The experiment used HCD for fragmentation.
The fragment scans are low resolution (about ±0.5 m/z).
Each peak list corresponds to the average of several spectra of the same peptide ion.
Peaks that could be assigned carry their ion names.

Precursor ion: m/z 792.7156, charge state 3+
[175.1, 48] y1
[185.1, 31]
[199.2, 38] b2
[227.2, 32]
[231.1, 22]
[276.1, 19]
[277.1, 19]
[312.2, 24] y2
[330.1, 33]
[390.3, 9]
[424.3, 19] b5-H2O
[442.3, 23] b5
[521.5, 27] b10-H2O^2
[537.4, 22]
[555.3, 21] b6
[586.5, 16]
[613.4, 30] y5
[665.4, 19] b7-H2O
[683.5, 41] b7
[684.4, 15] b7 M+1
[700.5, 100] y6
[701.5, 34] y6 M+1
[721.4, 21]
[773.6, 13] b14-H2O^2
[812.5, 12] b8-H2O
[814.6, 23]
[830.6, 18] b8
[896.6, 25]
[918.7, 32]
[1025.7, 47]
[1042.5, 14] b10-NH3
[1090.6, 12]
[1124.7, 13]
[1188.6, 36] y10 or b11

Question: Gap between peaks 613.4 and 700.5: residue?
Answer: Gap of 87.1 observed, consistent with residue mass 87.0 for serine (S).

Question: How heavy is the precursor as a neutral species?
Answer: Neutral mass: 2375.125 Da; formula: (m/z − 1.00728) × 3.

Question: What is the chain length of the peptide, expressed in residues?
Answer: The peptide is 21 residues long.

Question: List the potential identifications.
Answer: TPGGELQFQTEVEM[Oxidation]ISMAVHR
Reliability: 98%
Alternative assignments: n/a

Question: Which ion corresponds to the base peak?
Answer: m/z 700.5 = y6; the last 6 residues (SMAVHR), charge 1+.

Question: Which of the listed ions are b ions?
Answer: b2, b5, b6, b7 and b8.